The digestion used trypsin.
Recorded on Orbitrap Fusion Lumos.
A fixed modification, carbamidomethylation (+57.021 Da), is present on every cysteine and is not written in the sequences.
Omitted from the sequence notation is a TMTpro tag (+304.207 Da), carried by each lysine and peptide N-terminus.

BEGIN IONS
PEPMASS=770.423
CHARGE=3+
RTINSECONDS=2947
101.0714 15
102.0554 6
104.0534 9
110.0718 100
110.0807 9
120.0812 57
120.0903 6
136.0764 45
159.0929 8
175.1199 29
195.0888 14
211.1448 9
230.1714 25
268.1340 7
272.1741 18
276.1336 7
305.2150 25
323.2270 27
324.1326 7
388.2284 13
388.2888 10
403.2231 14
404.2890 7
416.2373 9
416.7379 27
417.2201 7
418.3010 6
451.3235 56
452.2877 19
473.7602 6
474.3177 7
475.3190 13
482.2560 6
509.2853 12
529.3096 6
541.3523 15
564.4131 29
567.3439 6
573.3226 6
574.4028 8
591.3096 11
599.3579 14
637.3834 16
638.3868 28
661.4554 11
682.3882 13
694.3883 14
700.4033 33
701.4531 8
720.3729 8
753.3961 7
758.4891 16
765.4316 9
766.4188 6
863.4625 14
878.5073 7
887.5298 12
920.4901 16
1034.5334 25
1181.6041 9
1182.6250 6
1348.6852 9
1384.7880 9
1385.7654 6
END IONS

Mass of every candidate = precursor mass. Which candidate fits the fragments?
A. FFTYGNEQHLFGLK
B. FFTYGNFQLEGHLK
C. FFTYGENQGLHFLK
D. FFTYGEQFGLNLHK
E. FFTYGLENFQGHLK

(B)
Tally of matched b and y ions: 8 for A, 11 for B, 7 for C, 7 for D and 9 for E.

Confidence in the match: 0.90
Interpreted peaks: 101.0714 -> immonium Q; 102.0554 -> immonium E; 110.0718 -> immonium H; 120.0812 -> immonium F; 136.0764 -> immonium Y; 195.0888 -> int GH; 276.1336 -> int FQ; 305.2150 -> cleaved tag; 324.1326 -> int EGH; 451.3235 -> y1+; 452.2877 -> b1+; 564.4131 -> y2+; 599.3579 -> b2+; 638.3868 -> y8++; 682.3882 -> b3-H2O+; 700.4033 -> b3+; 758.4891 -> y4+; 863.4625 -> b4+; 887.5298 -> y5+; 920.4901 -> b5+; 1034.5334 -> b6+; 1181.6041 -> b7+